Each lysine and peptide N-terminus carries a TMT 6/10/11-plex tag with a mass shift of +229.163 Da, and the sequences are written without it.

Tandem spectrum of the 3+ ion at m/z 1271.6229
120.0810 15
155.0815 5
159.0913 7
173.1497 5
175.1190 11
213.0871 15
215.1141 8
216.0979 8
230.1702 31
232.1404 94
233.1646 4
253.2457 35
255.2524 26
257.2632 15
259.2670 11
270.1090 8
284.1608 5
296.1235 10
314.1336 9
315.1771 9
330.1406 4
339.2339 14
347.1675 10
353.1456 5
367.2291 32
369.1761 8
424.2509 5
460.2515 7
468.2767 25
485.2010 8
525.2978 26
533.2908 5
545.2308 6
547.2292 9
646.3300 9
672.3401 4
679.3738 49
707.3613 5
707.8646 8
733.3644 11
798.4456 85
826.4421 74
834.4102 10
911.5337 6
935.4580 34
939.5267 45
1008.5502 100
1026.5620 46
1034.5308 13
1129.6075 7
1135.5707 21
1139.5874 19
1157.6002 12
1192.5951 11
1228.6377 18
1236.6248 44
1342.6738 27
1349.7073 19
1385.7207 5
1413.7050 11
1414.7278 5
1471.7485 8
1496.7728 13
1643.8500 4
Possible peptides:
#1 HTGPGFLSMANAGPDTNGSQFFITTVTTSWLDGR (prob. 99%)
Calculated mass: 3811.8467 Da; Cleavages seen: 25 of 33; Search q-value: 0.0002; From protein: Peptidyl-prolyl cis-trans isomerase (KIW84_054515, A0A9D4WVJ0); Species: Pisum sativum; Stretches of unproven order: P4-G5, G13-Q20
Fragment ions:
ion	m/z
immonium F	120.0810
internal GP	155.0815
immonium W	159.0913
y1	175.1190
internal PD	213.0871
y2-NH3	215.1141
internal TN	216.0979
tag ion	230.1702
y2	232.1404
internal GPD	270.1090
internal PDT-H2O	296.1235
internal PDT	314.1336
y3-NH3	330.1406
a1	339.2339
y3	347.1675
b1	367.2291
y4	460.2515
b2	468.2767
internal PDTNG	485.2010
b3	525.2978
y5	646.3300
b5	679.3738
b12^2	707.3613
b12^2 iso1	707.8646
y6	733.3644
a6	798.4456
b6	826.4421
y7	834.4102
a7	911.5337
y8	935.4580
b7	939.5267
b8-H2O	1008.5502
b8	1026.5620
y9	1034.5308
a9	1129.6075
y10	1135.5707
b9-H2O	1139.5874
b9	1157.6002
b10	1228.6377
y11	1236.6248
b11	1342.6738
y12	1349.7073
a12	1385.7207
b12	1413.7050
y13	1496.7728
y14	1643.8500

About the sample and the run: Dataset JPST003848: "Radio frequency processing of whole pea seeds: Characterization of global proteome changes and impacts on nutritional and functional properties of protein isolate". The sample is from Lathyrus oleraceus subsp. oleraceus. Sample details: material: seed protein isolate. Proteins were subjected to digestion with trypsin. Instrument: Q Exactive.